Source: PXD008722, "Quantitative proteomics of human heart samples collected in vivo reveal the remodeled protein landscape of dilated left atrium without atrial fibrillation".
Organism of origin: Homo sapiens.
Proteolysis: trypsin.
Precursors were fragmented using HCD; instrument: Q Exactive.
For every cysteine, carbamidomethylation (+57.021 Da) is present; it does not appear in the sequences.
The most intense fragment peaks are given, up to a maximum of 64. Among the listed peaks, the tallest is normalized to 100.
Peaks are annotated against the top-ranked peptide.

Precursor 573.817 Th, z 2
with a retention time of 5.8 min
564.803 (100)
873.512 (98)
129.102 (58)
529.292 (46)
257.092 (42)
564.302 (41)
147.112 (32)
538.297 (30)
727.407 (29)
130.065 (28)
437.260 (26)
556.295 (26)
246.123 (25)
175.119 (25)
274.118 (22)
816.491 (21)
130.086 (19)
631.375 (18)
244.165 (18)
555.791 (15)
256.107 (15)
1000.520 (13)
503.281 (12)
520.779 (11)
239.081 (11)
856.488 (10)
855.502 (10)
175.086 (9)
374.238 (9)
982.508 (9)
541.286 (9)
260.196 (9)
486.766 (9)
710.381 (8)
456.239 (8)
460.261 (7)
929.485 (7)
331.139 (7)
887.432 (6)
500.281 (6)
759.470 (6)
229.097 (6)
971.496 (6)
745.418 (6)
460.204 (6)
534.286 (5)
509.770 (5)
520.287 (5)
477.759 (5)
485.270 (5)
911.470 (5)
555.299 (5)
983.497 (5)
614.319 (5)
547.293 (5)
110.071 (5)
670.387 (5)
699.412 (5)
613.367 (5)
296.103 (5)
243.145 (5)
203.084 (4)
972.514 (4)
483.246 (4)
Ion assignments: y1-18 at 129.102 | y1-17 at 130.086 | y1 at 147.112 | int(GGK) at 243.145 | a2 at 246.123 | b2-18 at 256.107 | y2 at 260.196 | b2 at 274.118 | b3 at 331.139 | y3 at 374.238 | y8^2 at 437.260 | y4-18 at 485.270 | int(KKEN) at 500.281 | y4 at 503.281 | y9-18^2 at 529.292 | y9^2 at 538.297 | y5-18 at 613.367 | y5 at 631.375 | y6 at 759.470 | y7 at 816.491 | y8-18 at 855.502 | y8-17 at 856.488 | y8 at 873.512 | b8 at 887.432 | b9-18 at 982.508 | b9-17 at 983.497 | b9 at 1000.520
Suggested sequence: AW[Oxidation]GGKKENLK
Assignment confidence: 0.90
Alternatives: none close
PTMs: oxidation on W2
Chemical formula: C51H83N15O15
Calculated mass: 1145.6193 Da
Explained intensity: 51%
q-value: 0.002
Organism: Homo sapiens
Measured neutral mass: 1145.619 Da